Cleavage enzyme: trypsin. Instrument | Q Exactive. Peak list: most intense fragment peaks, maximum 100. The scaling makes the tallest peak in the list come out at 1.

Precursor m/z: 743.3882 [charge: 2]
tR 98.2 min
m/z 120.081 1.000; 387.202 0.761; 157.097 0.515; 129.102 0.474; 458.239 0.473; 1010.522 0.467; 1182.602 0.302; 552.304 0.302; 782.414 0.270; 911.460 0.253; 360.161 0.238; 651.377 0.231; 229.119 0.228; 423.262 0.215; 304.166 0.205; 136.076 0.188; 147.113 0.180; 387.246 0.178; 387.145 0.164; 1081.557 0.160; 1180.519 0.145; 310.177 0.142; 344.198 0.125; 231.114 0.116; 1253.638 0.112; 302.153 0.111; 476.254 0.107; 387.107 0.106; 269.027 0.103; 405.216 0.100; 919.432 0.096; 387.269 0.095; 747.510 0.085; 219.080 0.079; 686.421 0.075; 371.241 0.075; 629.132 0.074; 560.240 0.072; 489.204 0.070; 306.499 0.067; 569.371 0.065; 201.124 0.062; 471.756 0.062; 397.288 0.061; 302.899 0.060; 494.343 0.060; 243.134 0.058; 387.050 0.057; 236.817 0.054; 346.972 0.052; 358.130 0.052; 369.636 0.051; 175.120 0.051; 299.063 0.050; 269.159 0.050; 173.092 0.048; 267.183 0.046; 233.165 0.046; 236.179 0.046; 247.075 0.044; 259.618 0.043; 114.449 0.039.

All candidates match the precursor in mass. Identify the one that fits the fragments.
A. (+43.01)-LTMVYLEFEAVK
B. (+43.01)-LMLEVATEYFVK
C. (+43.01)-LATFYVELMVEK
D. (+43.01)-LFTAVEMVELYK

Choice D ((+43.01)-LFTAVEMVELYK). How many b and y ions does each candidate match? 2 for A, 2 for B, 4 for C and 14 for D.

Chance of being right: 0.90
Explained peaks: F immonium (120.081) | b3-H2O (387.202) | b1 (157.097) | a1 (129.102) | b4-H2O (458.239) | y8 (1010.522) | y10 (1182.602) | y4 (552.304) | y6 (782.414) | y7 (911.460) | int VEM (360.161) | y5 (651.377) | int VE (229.119) | y3 (423.262) | b2 (304.166) | Y immonium (136.076) | y1 (147.113) | y9 (1081.557) | y2 (310.177) | b4 (476.254) | b3 (405.216) | int EMVE (489.204) | int VE-CO (201.124) | int EL (243.134) | int TA (173.092)